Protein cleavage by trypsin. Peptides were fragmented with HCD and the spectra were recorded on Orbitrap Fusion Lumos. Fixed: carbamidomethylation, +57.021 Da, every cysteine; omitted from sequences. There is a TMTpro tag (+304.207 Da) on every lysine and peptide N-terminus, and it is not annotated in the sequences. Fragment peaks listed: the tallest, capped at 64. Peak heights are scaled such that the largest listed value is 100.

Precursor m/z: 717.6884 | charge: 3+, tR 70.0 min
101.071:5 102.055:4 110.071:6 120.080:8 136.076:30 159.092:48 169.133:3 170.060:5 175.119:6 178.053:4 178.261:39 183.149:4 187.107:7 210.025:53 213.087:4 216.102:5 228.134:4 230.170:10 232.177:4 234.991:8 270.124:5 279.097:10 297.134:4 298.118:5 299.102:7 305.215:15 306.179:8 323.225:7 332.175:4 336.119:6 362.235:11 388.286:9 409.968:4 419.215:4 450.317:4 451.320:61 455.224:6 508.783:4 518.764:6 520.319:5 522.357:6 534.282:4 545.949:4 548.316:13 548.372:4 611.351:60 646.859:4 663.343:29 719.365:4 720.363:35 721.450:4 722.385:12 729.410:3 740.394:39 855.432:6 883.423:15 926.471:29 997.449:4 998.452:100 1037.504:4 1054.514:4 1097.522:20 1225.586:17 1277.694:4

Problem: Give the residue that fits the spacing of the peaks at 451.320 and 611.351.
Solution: The interval measures 160.031 and matches cysteine (C) with carbamidomethylation, residue mass 160.031.

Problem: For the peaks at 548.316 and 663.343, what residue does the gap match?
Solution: A gap of 115.027 fits aspartate (D), residue mass 115.027.

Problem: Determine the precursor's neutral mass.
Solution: 2150.043 Da, the result of (m/z minus 1.00728) times 3.

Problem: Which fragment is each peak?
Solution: 451.320 is y1, 611.351 is y2, 306.179 is y2++, 740.394 is y3, 926.471 is y4, 362.235 is b1, 548.316 is b2, 663.343 is b3, 720.363 is b4, 883.423 is b5, 998.452 is b6, 1097.522 is b7, 1225.586 is b8, 722.385 is y3-H2O, 455.224 is y4-NH3++, 1037.504 is y5-NH3, 518.764 is y5-H2O++, 520.319 is a2, 855.432 is a5, 228.134 is int VQ, 279.097 is int YD, 336.119 is int DGY, 101.071 is imm(Q), 102.055 is imm(E), 136.076 is imm(Y), 159.092 is imm(W), 305.215 is intact tag

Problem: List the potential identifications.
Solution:
* GWDGYDVQWECK (99%)